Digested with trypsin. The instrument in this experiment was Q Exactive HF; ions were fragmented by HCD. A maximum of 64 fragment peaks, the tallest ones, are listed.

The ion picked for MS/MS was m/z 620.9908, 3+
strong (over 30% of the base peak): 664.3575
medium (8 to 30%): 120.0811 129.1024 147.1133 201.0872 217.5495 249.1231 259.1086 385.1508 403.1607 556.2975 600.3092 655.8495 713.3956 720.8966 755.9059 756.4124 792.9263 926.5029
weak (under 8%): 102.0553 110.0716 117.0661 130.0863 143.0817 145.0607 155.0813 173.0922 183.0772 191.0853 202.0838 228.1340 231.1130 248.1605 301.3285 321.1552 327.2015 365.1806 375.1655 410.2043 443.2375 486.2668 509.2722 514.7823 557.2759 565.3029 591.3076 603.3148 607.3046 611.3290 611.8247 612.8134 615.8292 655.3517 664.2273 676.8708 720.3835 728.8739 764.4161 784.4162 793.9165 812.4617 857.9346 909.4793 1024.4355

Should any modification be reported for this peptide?
Modifications to report: none.

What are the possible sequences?
EFGSLPTTPSEQRQRK 0.99

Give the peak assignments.
664.3575 y11 2+; 792.9263 y14 2+; 720.8966 y12 2+; 249.1231 a2; 120.0811 immonium F; 655.8495 y11-NH3 2+; 756.4124 y13-NH3 2+ isotope; 147.1133 y1; 403.1607 b4-H2O; 259.1086 b2-H2O; 755.9059 y13-NH3 2+; 129.1024 y1-H2O; 556.2975 y9-H2O 2+; 615.8292 y10 2+; 514.7823 y8 2+; 764.4161 y13 2+; 130.0863 y1-NH3; 565.3029 y9 2+; 655.3517 y11-H2O 2+; 102.0553 a1; 117.0661 internal GS-CO; 145.0607 internal GS; 784.4162 y14-NH3 2+; 857.9346 b15 2+

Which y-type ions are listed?
y1, y8, y9, y10, y11, y12, y13 and y14.